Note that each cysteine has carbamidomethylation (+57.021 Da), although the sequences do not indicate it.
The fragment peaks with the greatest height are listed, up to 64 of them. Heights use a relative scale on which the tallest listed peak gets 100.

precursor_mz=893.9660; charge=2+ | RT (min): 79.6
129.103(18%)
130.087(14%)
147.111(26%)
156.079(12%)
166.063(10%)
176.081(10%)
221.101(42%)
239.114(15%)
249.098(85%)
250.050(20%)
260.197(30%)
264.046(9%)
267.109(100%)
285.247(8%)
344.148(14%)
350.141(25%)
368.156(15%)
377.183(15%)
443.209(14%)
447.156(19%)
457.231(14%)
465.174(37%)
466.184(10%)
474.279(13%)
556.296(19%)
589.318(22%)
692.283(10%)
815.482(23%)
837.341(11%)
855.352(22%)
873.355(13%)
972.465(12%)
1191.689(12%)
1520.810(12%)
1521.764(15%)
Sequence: EHTDLNYVLIDDVIK 90%
Precursor error: +1.4 ppm
Bond coverage: 6 of 14
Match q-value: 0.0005
From protein: Lipoprotein (SP_0845, A0A0H2UPF3)
Observed mass: 1785.917 Da
Fragment annotation: y1-H2O = 129.103, y1-NH3 = 130.087, y1 = 147.111, a2 = 239.114, b2-H2O = 249.098, y2 = 260.197, b2 = 267.109, b3-H2O = 350.141, b3 = 368.156, internal-NYV = 377.183, internal-IDDV = 443.209, internal-LIDD = 457.231, b4-H2O = 465.174, y5 = 589.318, y7 = 815.482, b7-H2O = 855.352, y13 = 1520.810

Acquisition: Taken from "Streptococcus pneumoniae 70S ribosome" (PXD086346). Source species: Streptococcus pneumoniae TIGR4. Conditions of this sample: strain: TIGR4; material: purified 70S ribosome; genotype: wild type; extract: in-gel trypsin digest, three gel slices. Peptides were produced with trypsin as the protease. MS used: Q Exactive HF.